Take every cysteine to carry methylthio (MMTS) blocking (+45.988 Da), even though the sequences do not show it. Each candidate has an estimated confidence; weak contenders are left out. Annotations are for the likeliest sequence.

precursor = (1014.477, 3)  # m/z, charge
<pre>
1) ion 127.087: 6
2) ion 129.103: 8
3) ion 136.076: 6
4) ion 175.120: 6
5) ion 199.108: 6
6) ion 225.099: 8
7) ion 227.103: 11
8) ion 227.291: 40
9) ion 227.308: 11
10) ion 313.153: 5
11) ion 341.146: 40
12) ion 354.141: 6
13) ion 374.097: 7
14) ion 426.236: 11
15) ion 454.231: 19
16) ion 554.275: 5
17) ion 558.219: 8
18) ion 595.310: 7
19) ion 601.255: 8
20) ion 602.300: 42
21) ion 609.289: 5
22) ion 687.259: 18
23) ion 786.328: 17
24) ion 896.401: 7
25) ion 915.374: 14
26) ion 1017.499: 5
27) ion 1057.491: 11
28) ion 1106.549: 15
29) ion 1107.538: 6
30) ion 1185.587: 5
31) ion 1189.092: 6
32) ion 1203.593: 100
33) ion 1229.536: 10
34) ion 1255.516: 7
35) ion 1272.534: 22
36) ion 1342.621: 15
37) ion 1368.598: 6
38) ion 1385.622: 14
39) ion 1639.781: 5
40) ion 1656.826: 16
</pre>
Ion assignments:
mz,ion
609.289,y(5)
896.401,y(8)
1106.549,y(10)
1203.593,y(11)
602.300,y(11)(2+)
1656.826,y(15)
225.099,b(2)
374.097,b(3)
558.219,b(5)
687.259,b(6)
786.328,b(7)
915.374,b(8)
601.255,b(10)(2+)
1272.534,b(11)
1385.622,b(12)
129.103,y(1)-18
1185.587,y(11)-18
1639.781,y(15)-17
1255.516,b(11)-17
1368.598,b(12)-17
199.108,internal PE-28
227.103,internal PE
341.146,internal PEN
454.231,internal IPEN
595.310,internal PPLTAD
Peptide candidates:
1) SHCIAEVEK[Carbamyl]DAIPENLPPLTADFAEDK [90%]
Modified residues: carbamylation on K9 | Formula: C131H205N33O46S2 | Calculated monoisotopic mass: 3040.4158 Da | Bond coverage: 13 of 26 | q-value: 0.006 | Protein: Albumin (ALB, P02769) | Residues the ladder does not order: S1-H2, I4-A5, K9-D10, P13-L16, P18-L19, T20-D22, F23-K27

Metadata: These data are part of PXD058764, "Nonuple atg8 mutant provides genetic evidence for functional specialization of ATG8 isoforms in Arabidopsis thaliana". The sample comes from Arabidopsis thaliana. Protein digestion was performed with trypsin. The peptide ions were fragmented by HCD; the mass spectrometer was Orbitrap Exploris 480.